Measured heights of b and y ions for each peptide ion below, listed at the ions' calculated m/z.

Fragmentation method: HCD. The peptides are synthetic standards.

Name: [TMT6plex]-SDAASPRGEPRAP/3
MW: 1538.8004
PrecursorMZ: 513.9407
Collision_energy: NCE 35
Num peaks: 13
116.07 190 y1
187.11 95 y2
343.21 95 y3
432.23 428 b2
440.26 809 y4
457.75 48 b7^2+
486.26 48 b8^2+
503.27 143 b3
550.78 999 b9^2+
554.80 476 y11^2+
574.30 285 b4
626.33 190 y6
661.34 190 b5

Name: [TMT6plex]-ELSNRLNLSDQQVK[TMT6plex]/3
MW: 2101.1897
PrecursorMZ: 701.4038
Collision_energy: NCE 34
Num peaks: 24
359.21 110 b1
376.28 330 y1
415.24 60 b5^2+
472.30 60 b2
475.34 170 y2
528.80 60 b7^2+
559.33 70 b3
585.35 20 b8^2+
603.40 80 y3
628.86 50 b9^2+
637.37 40 y9^2+
673.37 50 b4
686.38 999 b10^2+
731.46 310 y4
750.40 70 b11^2+
772.44 20 y11^2+
814.43 140 b12^2+
815.96 40 y12^2+
829.47 30 b5
846.49 50 y5
863.97 70 b13^2+
872.50 80 y13^2+
933.52 60 y6
1371.74 30 b10

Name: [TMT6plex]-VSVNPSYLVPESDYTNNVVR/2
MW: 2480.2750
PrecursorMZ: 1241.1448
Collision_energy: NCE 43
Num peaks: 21
175.12 300 y1
274.19 70 y2
329.24 659 b1
373.26 60 y3
416.27 999 b2
515.34 400 b3
629.38 599 b4
702.39 60 y6
726.43 50 b5
813.47 180 b6
865.45 549 y7
976.53 160 b7
980.48 20 y8
1067.51 100 y9
1089.61 120 b8
1188.68 60 b9
1196.55 20 y10
1293.61 250 y11
1392.68 40 y12
1505.76 40 y13
1852.91 20 y16

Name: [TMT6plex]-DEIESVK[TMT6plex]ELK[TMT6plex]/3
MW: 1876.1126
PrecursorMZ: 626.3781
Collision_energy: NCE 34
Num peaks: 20
345.20 999 b1
376.28 929 y1
474.24 719 b2
488.33 539 y4^2+
489.36 689 y2
537.87 260 y5^2+
581.38 959 y6^2+
587.32 340 b3
618.40 450 y3
630.37 450 b7^2+
645.91 410 y7^2+
694.89 609 b8^2+
702.45 400 y8^2+
716.37 410 b4
751.43 280 b9^2+
766.97 410 y9^2+
803.40 170 b5
902.47 100 b6
975.66 70 y4
1161.76 30 y6

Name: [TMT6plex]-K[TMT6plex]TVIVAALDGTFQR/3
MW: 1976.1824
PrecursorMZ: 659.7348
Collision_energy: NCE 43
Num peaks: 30
175.12 290 y1
294.22 120 b1^2+
303.18 40 y2
344.74 519 b2^2+
394.28 999 b3^2+
450.25 40 y3
450.82 709 b4^2+
500.35 460 b5^2+
535.87 400 b6^2+
551.29 20 y4
571.39 230 b7^2+
587.43 50 b1
608.32 669 y5
627.93 20 b8^2+
685.44 60 b9^2+
688.48 50 b2
713.96 20 b10^2+
723.34 100 y6
787.54 80 b3
836.43 60 y7
900.63 50 b4
907.46 80 y8
978.50 120 y9
999.70 30 b5
1070.73 20 b6
1077.57 90 y10
1141.77 10 b7
1190.65 40 y11
1289.72 20 y12
1390.77 20 y13

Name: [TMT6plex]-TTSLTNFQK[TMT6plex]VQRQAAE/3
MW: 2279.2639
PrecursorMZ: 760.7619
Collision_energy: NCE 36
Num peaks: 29
148.06 291 y1
219.10 264 y2
290.13 42 y3
331.22 694 b1
418.19 83 y4
432.27 333 b2
519.30 513 b3
574.29 291 y5
579.84 166 y8^2+
632.38 555 b4
643.87 180 y9^2+
702.35 291 y6
717.41 291 y10^2+
733.43 375 b5
740.43 999 b9^2+
774.43 153 y11^2+
789.97 458 b10^2+
801.42 319 y7
824.95 180 y12^2+
847.47 416 b6
854.00 333 b11^2+
881.49 111 y13^2+
925.01 139 y14^2+
932.05 55 b12^2+
975.53 333 y15^2+
994.54 97 b7
1122.60 55 b8
1158.68 83 y8
1286.74 28 y9

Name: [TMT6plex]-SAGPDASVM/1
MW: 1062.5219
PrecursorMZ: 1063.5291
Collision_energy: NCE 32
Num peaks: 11
317.20 180 b1
388.24 250 b2
445.26 230 b3
542.31 10 b4
619.28 30 y6
657.34 999 b5
676.30 20 y7
728.38 290 b6
747.33 20 y8
815.41 450 b7
914.48 220 b8

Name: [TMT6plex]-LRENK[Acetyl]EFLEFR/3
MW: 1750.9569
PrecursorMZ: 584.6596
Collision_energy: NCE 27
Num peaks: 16
175.12 260 y1
250.18 40 b2^2+
314.70 60 b3^2+
322.19 639 y2
371.72 40 b4^2+
451.23 80 y3
456.78 80 b5^2+
521.30 270 b6^2+
564.31 100 y4
594.83 210 b7^2+
651.37 240 b8^2+
711.38 180 y5
715.90 999 b9^2+
742.44 100 b4
789.43 190 b10^2+
840.43 80 y6

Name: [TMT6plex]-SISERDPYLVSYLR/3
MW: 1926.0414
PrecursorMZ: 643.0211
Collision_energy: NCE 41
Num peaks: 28
175.12 931 y1
288.20 102 y2
317.20 250 b1
401.73 261 b5^2+
430.29 363 b2
451.27 68 y3
459.25 795 b6^2+
507.77 79 b7^2+
517.32 295 b3
538.30 329 y4
589.31 363 b8^2+
637.37 409 y5
641.35 57 y10^2+
645.85 443 b9^2+
695.38 250 b10^2+
705.87 11 y11^2+
738.90 238 b11^2+
749.39 45 y12^2+
750.45 352 y6
802.46 23 b5
805.93 34 y13^2+
913.51 193 y7
917.49 45 b6
1010.57 999 y8
1125.59 68 y9
1177.61 23 b8
1290.69 23 b9
1476.79 23 b11